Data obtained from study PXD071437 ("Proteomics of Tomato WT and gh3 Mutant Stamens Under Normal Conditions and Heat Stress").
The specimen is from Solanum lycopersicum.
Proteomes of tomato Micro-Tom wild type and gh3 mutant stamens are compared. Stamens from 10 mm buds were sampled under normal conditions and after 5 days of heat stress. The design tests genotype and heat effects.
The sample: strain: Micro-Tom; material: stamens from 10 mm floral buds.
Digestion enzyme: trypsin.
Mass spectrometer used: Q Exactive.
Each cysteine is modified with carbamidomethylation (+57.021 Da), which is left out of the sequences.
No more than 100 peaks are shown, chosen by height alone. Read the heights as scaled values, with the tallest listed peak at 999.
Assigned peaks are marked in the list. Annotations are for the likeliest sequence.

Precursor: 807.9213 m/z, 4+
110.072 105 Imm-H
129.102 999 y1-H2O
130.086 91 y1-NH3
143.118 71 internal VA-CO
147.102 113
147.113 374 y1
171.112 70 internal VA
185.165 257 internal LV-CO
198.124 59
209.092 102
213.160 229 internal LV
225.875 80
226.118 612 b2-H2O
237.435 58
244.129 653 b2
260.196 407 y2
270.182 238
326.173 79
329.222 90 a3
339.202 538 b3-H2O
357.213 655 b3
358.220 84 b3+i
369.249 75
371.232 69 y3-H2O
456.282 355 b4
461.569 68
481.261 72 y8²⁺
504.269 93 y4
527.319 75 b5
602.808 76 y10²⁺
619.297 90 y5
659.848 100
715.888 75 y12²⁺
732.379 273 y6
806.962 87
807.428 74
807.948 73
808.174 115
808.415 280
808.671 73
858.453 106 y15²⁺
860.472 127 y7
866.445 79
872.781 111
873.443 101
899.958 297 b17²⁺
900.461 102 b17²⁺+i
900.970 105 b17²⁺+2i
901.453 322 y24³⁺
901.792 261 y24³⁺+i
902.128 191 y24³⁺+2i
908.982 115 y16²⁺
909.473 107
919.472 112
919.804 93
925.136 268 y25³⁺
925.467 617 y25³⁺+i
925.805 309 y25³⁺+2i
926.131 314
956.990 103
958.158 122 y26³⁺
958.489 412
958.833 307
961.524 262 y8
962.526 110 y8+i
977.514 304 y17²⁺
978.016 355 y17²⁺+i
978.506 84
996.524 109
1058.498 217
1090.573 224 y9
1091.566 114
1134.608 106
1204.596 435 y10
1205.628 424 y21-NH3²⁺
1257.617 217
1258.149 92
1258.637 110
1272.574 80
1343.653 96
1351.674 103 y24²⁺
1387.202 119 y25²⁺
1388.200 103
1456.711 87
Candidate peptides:
* DKLVASTSCSLLHTAVDLINETKLDDEIK	very strong, 99%
Monoisotopic mass: 3227.6595 Da
Share of listed intensity explained: 71%
Bond coverage: 17 of 28
Source protein: 5-methyltetrahydropteroyltriglutamate--homocysteine S-methyltransferase (ER69, A0A3Q7ILD3)
Protein positions: 320-348
Neutral mass: 3227.656 Da